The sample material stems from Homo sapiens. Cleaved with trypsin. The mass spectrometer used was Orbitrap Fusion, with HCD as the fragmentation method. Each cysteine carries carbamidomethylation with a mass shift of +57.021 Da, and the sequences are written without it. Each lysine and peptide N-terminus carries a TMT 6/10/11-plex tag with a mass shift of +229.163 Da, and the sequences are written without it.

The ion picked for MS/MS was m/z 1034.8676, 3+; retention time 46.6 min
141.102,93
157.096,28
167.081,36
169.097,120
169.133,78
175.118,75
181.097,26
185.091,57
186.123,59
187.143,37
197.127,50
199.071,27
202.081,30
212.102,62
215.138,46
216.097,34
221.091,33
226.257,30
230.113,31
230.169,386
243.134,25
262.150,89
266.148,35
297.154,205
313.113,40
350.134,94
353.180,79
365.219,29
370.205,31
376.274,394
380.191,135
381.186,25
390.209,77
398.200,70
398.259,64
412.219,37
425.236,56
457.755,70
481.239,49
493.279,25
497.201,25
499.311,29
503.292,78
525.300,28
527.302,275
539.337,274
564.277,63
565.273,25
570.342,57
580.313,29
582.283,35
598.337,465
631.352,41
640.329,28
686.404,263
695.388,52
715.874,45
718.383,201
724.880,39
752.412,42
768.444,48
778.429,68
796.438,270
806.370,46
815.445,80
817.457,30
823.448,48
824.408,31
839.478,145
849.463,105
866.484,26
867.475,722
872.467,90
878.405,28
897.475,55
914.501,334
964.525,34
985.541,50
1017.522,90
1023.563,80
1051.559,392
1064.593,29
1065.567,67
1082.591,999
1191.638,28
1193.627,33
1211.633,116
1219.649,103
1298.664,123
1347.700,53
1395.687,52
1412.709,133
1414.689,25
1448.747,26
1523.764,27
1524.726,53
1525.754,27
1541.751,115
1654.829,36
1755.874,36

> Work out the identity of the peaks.
- int(AP-CO), 141.102
- int(PS-CO), 157.096
- int(PS-H2O), 167.081
- int(AP), 169.097
- int(PV-CO), 169.133
- y1, 175.118
- int(PS), 185.091
- int(TL-CO), 187.143
- int(PV), 197.127
- int(NS), 202.081
- int(QT-H2O), 212.102
- int(TL), 215.138
- int(SQ), 216.097
- int(QT), 230.113
- tag ion, 230.169
- int(LE), 243.134
- y2, 262.150
- int(PAP), 266.148
- int(PAQ), 297.154
- int(APSP), 353.180
- int(PAPV), 365.219
- int(QLQ), 370.205
- y3, 390.209
- int(PAQT), 398.200
- b2, 398.259
- int(PVSQ), 412.219
- y8++, 457.755
- int(PSPAQ), 481.239
- a3, 499.311
- y4, 503.292
- int(PVSQL), 525.300
- b3, 527.302
- a4, 570.342
- int(PSPAQT), 582.283
- b4, 598.337
- y5, 631.352
- int(PAQTLE), 640.329
- b5, 695.388
- y6, 718.383
- a6, 768.444
- b6-H2O, 778.429
- b6, 796.438
- y7, 817.457
- a7, 839.478
- b7-H2O, 849.463
- b7, 867.475
- y8-NH3, 897.475
- y8, 914.501
- b8, 964.525
- y9, 985.541
- y19-H2O++, 1017.522
- a9, 1023.563
- b9, 1051.559
- y10-NH3, 1065.567
- y10, 1082.591
- y11-H2O, 1193.627
- y11, 1211.633
- b11, 1219.649
- y12, 1298.664
- b12, 1347.700
- y13-NH3, 1395.687
- y13, 1412.709
- b13, 1448.747
- y14-NH3, 1524.726
- y14, 1541.751
- y15, 1654.829
- y16, 1755.874

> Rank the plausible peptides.
#1 PAEAPTAPSPAQTLENSEPAPVSQLQSR (prob. 99%)